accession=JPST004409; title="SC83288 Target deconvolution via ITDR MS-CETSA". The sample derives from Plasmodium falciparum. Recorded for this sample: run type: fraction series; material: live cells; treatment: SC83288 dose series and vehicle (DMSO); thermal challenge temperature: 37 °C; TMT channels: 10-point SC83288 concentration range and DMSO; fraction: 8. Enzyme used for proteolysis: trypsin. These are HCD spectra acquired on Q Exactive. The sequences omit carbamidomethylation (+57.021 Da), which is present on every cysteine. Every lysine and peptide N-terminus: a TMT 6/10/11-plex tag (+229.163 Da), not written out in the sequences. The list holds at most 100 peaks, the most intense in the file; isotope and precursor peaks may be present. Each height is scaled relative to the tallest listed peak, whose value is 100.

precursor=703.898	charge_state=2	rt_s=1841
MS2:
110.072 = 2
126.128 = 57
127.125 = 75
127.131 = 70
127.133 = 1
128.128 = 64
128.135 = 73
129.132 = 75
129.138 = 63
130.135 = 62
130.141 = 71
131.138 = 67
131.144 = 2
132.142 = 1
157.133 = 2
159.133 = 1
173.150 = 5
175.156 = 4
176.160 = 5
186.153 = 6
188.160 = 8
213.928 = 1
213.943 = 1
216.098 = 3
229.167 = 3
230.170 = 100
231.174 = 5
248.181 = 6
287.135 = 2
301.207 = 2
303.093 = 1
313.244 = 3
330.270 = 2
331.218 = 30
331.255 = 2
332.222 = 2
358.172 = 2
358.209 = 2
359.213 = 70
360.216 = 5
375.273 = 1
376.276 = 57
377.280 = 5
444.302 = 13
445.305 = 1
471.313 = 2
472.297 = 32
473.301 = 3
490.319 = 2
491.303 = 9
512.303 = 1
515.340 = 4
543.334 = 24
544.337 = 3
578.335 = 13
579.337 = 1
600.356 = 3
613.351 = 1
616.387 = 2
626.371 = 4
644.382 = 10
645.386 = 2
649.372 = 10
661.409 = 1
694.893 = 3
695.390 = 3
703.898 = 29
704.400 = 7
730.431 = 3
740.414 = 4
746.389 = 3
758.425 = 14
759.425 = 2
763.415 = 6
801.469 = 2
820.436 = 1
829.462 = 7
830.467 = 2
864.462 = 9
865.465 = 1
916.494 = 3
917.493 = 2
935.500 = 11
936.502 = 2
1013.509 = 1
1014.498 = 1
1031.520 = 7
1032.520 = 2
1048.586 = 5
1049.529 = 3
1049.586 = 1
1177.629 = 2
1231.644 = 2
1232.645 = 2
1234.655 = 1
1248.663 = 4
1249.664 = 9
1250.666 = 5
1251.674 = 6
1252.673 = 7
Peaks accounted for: 126.128 reporter, 127.125 reporter, 127.131 reporter, 127.133 reporter, 128.128 reporter, 128.135 reporter, 129.132 reporter, 129.138 reporter, 130.135 reporter, 130.141 reporter, 131.138 reporter, 131.144 reporter, 132.142 reporter iso1, 216.098 internal-TN, 230.170 intact tag, 231.174 intact tag iso1, 287.135 internal-ATN, 331.218 a1, 332.222 a1 iso1, 358.172 internal-ATNA, 359.213 b1, 360.216 b1 iso1, 376.276 y1, 377.280 y1 iso1, 444.302 a2, 445.305 a2 iso1, 472.297 b2, 473.301 b2 iso1, 491.303 y2, 515.340 a3, 543.334 b3, 544.337 b3 iso1, 578.335 y3, 579.337 y3 iso1, 616.387 a4, 626.371 b4-18, 644.382 b4, 645.386 b4 iso1, 649.372 y4, 694.893 p-18^2, 695.390 p-17^2, 703.898 p^2, 704.400 p^2 iso1, 730.431 a5, 740.414 b5-18, 746.389 y5-17, 758.425 b5, 759.425 b5 iso1, 763.415 y5, 801.469 a6, 829.462 b6, 830.467 b6 iso1, 864.462 y6, 865.465 y6 iso1, 916.494 b7, 917.493 b7 iso1, 935.500 y7, 936.502 y7 iso1, 1013.509 b8-18, 1014.498 b8-17, 1031.520 b8, 1032.520 b8 iso1, 1048.586 y8, 1049.586 y8 iso1
Ranking:
1. EIATNASDK, 99%
Mods: only the fixed ones
Formula: C54[13C]8H105N13[15N]2O21
Theoretical neutral mass: 1405.7819 Da
Matched intensity: 92%
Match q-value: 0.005
From protein: Parasitophorous vacuolar protein 5, putative (PF3D7_0925900, Q8I2Q0)
Taxon: Plasmodium falciparum
Measured neutral mass: 1405.781 Da
Specificity: one end was not made by the enzyme
Order not shown by the fragments: none